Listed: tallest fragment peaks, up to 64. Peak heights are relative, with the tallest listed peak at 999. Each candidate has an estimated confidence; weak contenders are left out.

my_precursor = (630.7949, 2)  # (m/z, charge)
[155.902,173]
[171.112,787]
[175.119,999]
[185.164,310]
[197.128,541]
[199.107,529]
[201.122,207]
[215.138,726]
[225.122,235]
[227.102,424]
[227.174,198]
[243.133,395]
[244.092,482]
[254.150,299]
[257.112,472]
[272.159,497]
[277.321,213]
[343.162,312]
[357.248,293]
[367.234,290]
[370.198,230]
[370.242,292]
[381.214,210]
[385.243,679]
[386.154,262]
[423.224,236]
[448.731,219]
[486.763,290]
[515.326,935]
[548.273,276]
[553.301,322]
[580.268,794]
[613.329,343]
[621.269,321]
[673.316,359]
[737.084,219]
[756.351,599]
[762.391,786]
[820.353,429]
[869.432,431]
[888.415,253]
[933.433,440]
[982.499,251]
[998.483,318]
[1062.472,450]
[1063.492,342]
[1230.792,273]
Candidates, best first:
  TPELM(+15.99)YEYAK [very high, 99%]
Modified residues: oxidation on M5; Formula: C57H85N11O19S; Calculated monoisotopic mass: 1259.5744 Da; Error: +0.7 ppm; Matched intensity: 32%; Cleavages seen: 6 of 9; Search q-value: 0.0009; Protein: N5-carboxyaminoimidazole ribonucleotide mutase (purE, O67239); Location: 42-51; Precursor neutral mass: 1259.575 Da; Order not fixed by the main ion series: Y6-E7, Y8-K10
Explained peaks:
[155.902,173] = ?
[171.112,787] = a2+
[175.119,999] = ?
[185.164,310] = ?
[197.128,541] = ?
[199.107,529] = b2+
[201.122,207] = y2-NH3+
[215.138,726] = ?
[225.122,235] = ?
[227.102,424] = ?
[227.174,198] = ?
[243.133,395] = ?
[244.092,482] = ?
[254.150,299] = ?
[257.112,472] = ?
[272.159,497] = ?
[277.321,213] = ?
[343.162,312] = ?
[357.248,293] = ?
[367.234,290] = ?
[370.198,230] = ?
[370.242,292] = ?
[381.214,210] = y3+
[385.243,679] = ?
[386.154,262] = ?
[423.224,236] = b4-H2O+
[448.731,219] = ?
[486.763,290] = ?
[515.326,935] = ?
[548.273,276] = y9-CH4SO++
[553.301,322] = ?
[580.268,794] = y9++
[613.329,343] = ?
[621.269,321] = ?
[673.316,359] = y5+
[737.084,219] = ?
[756.351,599] = y6-CH4SO+
[762.391,786] = ?
[820.353,429] = y6+
[869.432,431] = y7-CH4SO+
[888.415,253] = ?
[933.433,440] = y7+
[982.499,251] = ?
[998.483,318] = y8-CH4SO+
[1062.472,450] = y8+
[1063.492,342] = ?
[1230.792,273] = ?

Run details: Source species: Aquifex aeolicus. Sample details: strain: VF5; material: cells; medium: SME mineral medium with thiosulfate under H2/CO2; time: late exponential phase; extract: total protein extract (5% SDS), S-Trap digestion. Protease used: trypsin. Mass spectrometer Q Exactive, fragmentation HCD.